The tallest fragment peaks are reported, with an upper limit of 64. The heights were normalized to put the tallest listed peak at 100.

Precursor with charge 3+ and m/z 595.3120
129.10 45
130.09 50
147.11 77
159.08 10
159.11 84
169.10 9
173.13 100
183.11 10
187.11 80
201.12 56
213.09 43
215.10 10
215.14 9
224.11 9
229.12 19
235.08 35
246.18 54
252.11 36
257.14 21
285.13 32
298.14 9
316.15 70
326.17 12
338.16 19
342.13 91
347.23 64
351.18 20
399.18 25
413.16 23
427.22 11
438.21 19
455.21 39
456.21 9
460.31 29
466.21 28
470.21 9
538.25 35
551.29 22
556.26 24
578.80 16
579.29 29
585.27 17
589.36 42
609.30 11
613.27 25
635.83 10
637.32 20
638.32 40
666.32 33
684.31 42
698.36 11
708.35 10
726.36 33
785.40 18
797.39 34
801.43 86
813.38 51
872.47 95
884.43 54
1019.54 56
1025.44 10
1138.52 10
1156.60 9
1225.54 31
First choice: VSLDVNHFAPDELTVK
Probability correct: 0.99
Alternatives: none
Formula: C80H126N20O26 | Theoretical neutral mass: 1782.9152 Da | Error: -0.6 ppm | Matched intensity: 54% | Measured neutral mass: 1782.914 Da
Fragment annotation: y1 (147.11); y2 (246.18); y3 (347.23); y4 (460.31); y5 (589.36); y7 (801.43); y8 (872.47); y9 (1019.54); y10 (1156.60); y10^2 (578.80); y11^2 (635.83); b2 (187.11); y1-H2O (129.10); y1-NH3 (130.09); b2-H2O (169.10); a2 (159.11); int. SLD-H2O (298.14); int. SLD (316.15); int. PDE (342.13); int. VNH (351.18); int. NHF (399.18); int. APDE (413.16); int. PDEL (455.21); int. DVNH (466.21); int. NHFA (470.21); int. PDELT (556.26)

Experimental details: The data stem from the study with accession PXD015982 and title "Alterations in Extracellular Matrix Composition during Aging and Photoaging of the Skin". This sample is of Homo sapiens origin. Experimental condition: material: skin, forearm (sun-exposed). Digestion was done with trypsin. Acquisition instrument: LTQ Orbitrap Velos.